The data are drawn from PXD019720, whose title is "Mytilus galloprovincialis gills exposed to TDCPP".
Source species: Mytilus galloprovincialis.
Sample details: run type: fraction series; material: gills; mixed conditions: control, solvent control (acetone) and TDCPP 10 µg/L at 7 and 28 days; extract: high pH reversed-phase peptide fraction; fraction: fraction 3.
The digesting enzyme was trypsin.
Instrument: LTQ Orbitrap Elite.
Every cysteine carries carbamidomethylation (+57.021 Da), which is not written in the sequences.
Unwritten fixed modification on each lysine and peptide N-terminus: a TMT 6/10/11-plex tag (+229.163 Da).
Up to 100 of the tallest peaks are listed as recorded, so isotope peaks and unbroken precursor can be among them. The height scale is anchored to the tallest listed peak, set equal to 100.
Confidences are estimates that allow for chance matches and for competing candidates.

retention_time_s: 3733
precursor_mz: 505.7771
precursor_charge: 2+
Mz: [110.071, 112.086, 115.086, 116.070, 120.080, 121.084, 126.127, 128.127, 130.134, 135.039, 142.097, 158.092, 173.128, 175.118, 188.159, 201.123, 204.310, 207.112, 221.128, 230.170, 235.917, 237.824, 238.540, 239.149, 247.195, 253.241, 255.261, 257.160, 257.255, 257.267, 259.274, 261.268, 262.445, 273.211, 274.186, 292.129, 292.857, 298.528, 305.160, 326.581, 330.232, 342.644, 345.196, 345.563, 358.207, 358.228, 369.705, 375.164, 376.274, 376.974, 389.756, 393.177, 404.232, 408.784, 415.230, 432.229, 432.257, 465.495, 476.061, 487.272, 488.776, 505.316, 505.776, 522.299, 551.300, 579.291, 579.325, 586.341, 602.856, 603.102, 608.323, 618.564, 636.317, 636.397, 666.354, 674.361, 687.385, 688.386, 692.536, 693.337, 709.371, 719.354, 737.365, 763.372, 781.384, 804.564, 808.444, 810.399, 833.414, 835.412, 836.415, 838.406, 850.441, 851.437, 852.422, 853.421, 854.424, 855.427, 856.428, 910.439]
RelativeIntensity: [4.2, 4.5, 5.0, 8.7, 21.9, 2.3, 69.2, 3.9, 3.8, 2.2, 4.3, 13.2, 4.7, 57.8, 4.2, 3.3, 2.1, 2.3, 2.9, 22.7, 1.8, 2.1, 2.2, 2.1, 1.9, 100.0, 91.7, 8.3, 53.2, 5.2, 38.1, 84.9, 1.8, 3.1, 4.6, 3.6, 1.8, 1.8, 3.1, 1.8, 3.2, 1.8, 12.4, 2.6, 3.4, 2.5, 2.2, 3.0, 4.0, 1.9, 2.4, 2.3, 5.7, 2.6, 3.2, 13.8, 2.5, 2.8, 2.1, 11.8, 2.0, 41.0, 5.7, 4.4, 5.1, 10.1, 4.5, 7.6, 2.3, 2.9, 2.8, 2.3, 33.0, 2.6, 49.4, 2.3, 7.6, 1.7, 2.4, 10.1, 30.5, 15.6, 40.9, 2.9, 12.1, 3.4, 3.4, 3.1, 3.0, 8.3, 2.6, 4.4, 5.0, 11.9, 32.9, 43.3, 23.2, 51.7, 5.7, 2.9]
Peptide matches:
  DSFGTVR, probability 98%
Theoretical neutral mass: 1009.5395 Da
Bond coverage: 6 of 6
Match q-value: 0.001
Fragment matches: 112.086 (Imm-R-NH3), 120.080 (Imm-F), 121.084 (Imm-F isotope), 126.127 (tag reporter), 128.127 (tag reporter), 130.134 (tag reporter), 158.092 (y1-NH3), 175.118 (y1), 230.170 (tag ion), 257.160 (y2-NH3), 274.186 (y2), 292.129 (internal SFG), 345.196 (b1), 358.207 (y3-NH3), 393.177 (internal SFGT), 404.232 (a2), 415.230 (y4-NH3), 432.229 (b2), 432.257 (y4), 505.776 (p^2), 551.300 (a3), 579.291 (b3), 579.325 (y5), 608.323 (a4), 636.317 (b4), 666.354 (y6), 709.371 (a5), 719.354 (b5-H2O), 737.365 (b5)